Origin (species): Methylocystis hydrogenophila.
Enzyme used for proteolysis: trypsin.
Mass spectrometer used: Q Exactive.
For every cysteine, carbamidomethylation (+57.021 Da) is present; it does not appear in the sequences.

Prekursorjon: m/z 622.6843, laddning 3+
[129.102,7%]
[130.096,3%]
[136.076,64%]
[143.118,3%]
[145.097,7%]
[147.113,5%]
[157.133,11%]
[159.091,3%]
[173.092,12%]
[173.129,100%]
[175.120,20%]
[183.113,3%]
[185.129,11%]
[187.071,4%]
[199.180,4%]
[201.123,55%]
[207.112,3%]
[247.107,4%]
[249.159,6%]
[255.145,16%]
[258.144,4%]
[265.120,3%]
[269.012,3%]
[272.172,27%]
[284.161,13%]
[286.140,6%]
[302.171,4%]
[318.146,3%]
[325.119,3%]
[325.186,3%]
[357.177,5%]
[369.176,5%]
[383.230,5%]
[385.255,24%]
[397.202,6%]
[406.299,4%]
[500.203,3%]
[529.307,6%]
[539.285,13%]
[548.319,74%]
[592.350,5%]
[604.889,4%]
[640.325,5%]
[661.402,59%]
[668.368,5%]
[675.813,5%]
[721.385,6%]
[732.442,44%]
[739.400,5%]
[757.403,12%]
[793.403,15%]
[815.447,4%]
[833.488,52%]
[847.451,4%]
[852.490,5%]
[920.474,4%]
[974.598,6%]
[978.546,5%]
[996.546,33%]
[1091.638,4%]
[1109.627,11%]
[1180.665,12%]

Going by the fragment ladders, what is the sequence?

The precursor m/z of 622.6843 at charge 3+ translates to a neutral mass of 1865.031 Da.

y ladder (C-terminus first), start = water + proton (19.018):
y1 175.120: +156.102 = R
y2 272.172: +97.052 = P
y3 385.255: +113.083 = L/I
y4 548.319: +163.064 = Y
y5 661.402: +113.083 = L/I
y6 732.442: +71.040 = A
y7 833.488: +101.046 = T
y8 996.546: +163.058 = Y
y9 1109.627: +113.081 = L/I
y10 1180.665: +71.038 = A
Subtract the last y ion from the whole peptide (MH+): 685.37 = a gap that this step does not resolve

Stepping through the b ions from the N-terminus, beginning from a proton (1.007):
b2 201.123: +200.116 = a gap that fits L/I + S, or T + V (order open)
b3 302.171: +101.048 = T
b 757.403: +455.232 = a gap that this step does not resolve

The complement of y 1180.665 lies 384.21 from b 302.171: a gap that this step does not resolve

The steps fix <gap 200.116>T<gap 384.21>ALYTALYLPR, where a mass stands for residues that they leave open. I and L are not distinguished.

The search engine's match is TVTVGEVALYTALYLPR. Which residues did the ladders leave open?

- TV: calculated 200.116, observed 200.116
- VGEV: calculated 384.201, observed 384.21
Its calculated mass is 1865.030 Da, and the precursor gives 1865.031.

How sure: high, 99%
What each peak is: 175.120 [y1] | 272.172 [y2] | 385.255 [y3] | 548.319 [y4] | 661.402 [y5] | 732.442 [y6] | 833.488 [y7] | 996.546 [y8] | 1109.627 [y9] | 1180.665 [y10] | 201.123 [b2] | 302.171 [b3] | 757.403 [b8] | 255.145 [y2-NH3] | 978.546 [y8-H2O] | 183.113 [b2-H2O] | 284.161 [b3-H2O] | 383.230 [b4-H2O] | 668.368 [b7-H2O] | 739.400 [b8-H2O] | 852.490 [b9-H2O] | 173.129 [a2] | 145.097 [int(TA-CO)] | 157.133 [int(AL-CO)] | 173.092 [int(TA)] | 185.129 [int(AL)] | 187.071 [int(GE)] | 247.107 [int(YT-H2O)] | 258.144 [int(TVG)] | 265.120 [int(YT)] | 286.140 [int(VGE)] | 357.177 [int(GEVA)] | 136.076 [Y immonium]